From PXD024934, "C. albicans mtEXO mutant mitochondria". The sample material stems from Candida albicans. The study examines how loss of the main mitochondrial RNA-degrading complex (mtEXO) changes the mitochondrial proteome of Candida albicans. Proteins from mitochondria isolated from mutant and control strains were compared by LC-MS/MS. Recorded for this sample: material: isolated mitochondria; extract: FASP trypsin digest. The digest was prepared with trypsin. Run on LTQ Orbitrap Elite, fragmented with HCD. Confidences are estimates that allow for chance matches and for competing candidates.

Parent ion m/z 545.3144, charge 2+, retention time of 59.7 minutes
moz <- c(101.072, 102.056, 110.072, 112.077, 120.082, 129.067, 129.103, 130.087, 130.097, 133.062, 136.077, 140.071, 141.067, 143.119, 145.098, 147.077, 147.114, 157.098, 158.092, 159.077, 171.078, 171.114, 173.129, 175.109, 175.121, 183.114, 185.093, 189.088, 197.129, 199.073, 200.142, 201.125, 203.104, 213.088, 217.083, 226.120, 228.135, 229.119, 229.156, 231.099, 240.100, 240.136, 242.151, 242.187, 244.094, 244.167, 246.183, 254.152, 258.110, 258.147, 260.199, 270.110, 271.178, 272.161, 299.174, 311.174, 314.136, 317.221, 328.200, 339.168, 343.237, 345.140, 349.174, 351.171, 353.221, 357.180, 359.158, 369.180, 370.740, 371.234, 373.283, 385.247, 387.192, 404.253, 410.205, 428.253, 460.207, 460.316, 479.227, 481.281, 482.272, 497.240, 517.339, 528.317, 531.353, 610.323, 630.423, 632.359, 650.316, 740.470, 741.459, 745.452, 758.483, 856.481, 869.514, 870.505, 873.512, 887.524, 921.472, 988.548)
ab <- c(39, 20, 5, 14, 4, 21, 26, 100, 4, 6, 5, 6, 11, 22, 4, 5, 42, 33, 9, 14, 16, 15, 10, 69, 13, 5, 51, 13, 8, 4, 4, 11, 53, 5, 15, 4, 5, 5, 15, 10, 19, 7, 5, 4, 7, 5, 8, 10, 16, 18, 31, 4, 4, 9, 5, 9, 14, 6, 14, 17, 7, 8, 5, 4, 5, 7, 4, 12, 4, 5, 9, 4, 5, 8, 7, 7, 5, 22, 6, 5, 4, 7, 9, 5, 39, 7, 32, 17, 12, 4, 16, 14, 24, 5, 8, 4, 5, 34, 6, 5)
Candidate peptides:
1. TTEQVASILK (confidence 99%)
Mods: none | Bond coverage: 8 of 9 | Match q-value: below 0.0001 | Source protein: D-2-hydroxyglutarate dehydrogenase, mitochondrial (AIP2, A0A1D8PJK5) | Residues: 105-114 | Measured neutral mass: 1088.614 Da | Stretches of unproven order: none
Labelled peaks:
m/z 101.072: imm(Q)
m/z 102.056: imm(E)
m/z 129.103: y1-H2O
m/z 130.087: y1-NH3
m/z 141.067: internal-AS-H2O
m/z 143.119: internal-VA-CO
m/z 147.114: y1
m/z 159.077: internal-AS
m/z 171.114: internal-VA
m/z 173.129: internal-SI-CO
m/z 175.109: a2
m/z 183.114: internal-SI-H2O
m/z 185.093: b2-H2O
m/z 200.142: internal-QV-CO
m/z 201.125: internal-SI
m/z 203.104: b2
m/z 213.088: internal-TE-H2O
m/z 228.135: internal-QV
m/z 231.099: internal-TE
m/z 240.100: internal-EQ-H2O
m/z 240.136: internal-VAS-H2O
m/z 242.187: y2-H2O
m/z 254.152: internal-ASI-H2O
m/z 258.110: internal-EQ
m/z 258.147: internal-VAS
m/z 260.199: y2
m/z 272.161: internal-ASI
m/z 299.174: internal-QVA
m/z 314.136: b3-H2O
m/z 339.168: internal-EQV-H2O
m/z 357.180: internal-EQV
m/z 359.158: internal-TEQ
m/z 370.740: y7-H2O++
m/z 371.234: y7-NH3++
m/z 373.283: y3
m/z 385.247: internal-ASIL
m/z 460.207: b4
m/z 460.316: y4
m/z 531.353: y5
m/z 630.423: y6
m/z 740.470: y7-H2O
m/z 741.459: y7-NH3
m/z 758.483: y7
m/z 869.514: y8-H2O
m/z 870.505: y8-NH3
m/z 887.524: y8
Likely also present: TDQIDLSAVK (2+, m/z 545.30): b2 217.083, y2 246.183, y3 317.221, b3 345.140, y4 404.253, y5 517.339, y7 745.452, y8 873.512